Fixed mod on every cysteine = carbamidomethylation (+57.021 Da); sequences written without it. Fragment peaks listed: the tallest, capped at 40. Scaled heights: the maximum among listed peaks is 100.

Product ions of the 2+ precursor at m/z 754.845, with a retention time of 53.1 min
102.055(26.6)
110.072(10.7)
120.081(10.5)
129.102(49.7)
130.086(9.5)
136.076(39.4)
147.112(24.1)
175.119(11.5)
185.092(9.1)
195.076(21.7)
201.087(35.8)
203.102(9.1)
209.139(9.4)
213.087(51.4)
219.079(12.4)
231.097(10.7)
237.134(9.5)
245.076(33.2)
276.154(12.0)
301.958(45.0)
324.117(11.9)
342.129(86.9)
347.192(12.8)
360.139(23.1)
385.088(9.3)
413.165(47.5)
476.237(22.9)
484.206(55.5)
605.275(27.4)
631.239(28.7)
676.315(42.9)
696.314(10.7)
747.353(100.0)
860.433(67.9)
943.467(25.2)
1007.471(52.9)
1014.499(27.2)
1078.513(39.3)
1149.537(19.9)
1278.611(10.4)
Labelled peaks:
- a1, 102.06
- y1-H2O, 129.10
- y1-NH3, 130.09
- y1, 147.11
- int(EA), 201.09
- a2, 203.10
- b2-H2O, 213.09
- int(AM(+15.99)), 219.08
- b2, 231.10
- y2, 276.15
- b3-H2O, 342.13
- y3, 347.19
- b3, 360.14
- b4-H2O, 413.17
- y4, 476.24
- b5-H2O, 484.21
- y5, 605.28
- b6-H2O, 631.24
- y6, 676.32
- y7, 747.35
- y8, 860.43
- y9-CH4SO, 943.47
- y9, 1007.47
- y10, 1078.51
- y11, 1149.54
Suggested sequence: ETEAAM(+15.99)IAAEEAEK
Certainty: very high, 99%
Could also be: -
Modifications: oxidation on M6; Chemical formula: C61H101N15O27S; Theoretical neutral mass: 1507.6712 Da; Share of listed intensity explained: 77%; Bonds covered: 12 of 13; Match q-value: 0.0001; Observed mass: 1507.675 Da; Order not fixed by the main ion series: E1-T2

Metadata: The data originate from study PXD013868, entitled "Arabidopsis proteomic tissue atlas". The sample derives from Arabidopsis thaliana. The sample: strain: Columbia-0; genotype: wild type. Digestion protease: trypsin. Instrument: Q Exactive HF, HCD.